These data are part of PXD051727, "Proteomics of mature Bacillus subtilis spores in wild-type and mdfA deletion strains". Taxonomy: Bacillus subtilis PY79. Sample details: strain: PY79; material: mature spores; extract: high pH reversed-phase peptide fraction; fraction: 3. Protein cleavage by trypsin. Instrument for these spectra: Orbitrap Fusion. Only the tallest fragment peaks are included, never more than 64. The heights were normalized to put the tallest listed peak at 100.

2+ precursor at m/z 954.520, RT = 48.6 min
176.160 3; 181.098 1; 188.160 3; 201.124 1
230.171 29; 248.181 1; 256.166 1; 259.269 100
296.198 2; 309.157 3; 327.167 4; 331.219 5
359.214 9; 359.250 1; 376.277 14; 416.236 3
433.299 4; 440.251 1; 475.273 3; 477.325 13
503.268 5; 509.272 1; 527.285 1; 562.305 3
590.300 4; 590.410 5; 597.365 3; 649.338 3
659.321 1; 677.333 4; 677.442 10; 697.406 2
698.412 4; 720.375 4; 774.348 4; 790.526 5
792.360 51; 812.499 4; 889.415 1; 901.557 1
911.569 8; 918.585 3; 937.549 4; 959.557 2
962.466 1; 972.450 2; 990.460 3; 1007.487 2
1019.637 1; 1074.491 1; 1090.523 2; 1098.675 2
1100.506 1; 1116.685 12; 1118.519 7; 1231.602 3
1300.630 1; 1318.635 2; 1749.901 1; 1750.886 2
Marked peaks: {"y1 +K[+229.1629]": 376.277, "y2 +T": 477.325, "y3 +I": 590.410, "y4 +S": 677.442, "y5 +L": 790.526, "y6 +Q": 918.585, "y7 +T": 1019.637, "y8 +P": 1116.685, "b1 +[+229.1629]-E": 359.214, "b2 +G": 416.236, "b3 +S": 503.268, "b4 +S": 590.300, "b5 +S": 677.333, "b6 +D": 792.360, "b7 +P": 889.415, "b8 +T": 990.460, "b9 +Q": 1118.519, "b10 +L": 1231.602, "b11 +S": 1318.635, "y1-NH3": 359.250, "y6-NH3": 901.557, "y8-H2O": 1098.675, "b5-H2O": 659.321, "b6-H2O": 774.348, "b8-H2O": 972.450, "b9-H2O": 1100.506, "b11-H2O": 1300.630, "a1": 331.219, "a3": 475.273, "a4": 562.305, "a5": 649.338, "a8": 962.466, "a9": 1090.523, "internal LS": 201.124, "internal PTQ-H2O": 309.157, "internal PTQ": 327.167, "internal PTQL": 440.251, "internal PTQLS": 527.285, "tag ion": 230.171}
Best hit: [+229.1629]-EGSSSDPTQLSITK[+229.1629]
Probability: 99%
Mods: a TMT 6/10/11-plex tag on the N-terminus and a TMT 6/10/11-plex tag on K14
Molecular formula: C75[13C]8H140N18[15N]2O30
Share of listed intensity explained: 59%
Bond coverage: 13 of 13
From protein: Spore germination protein A3 (gerAC, P07870)
Taxon: Bacillus subtilis
Measured neutral mass: 1907.025 Da
Residues the ladder does not order: none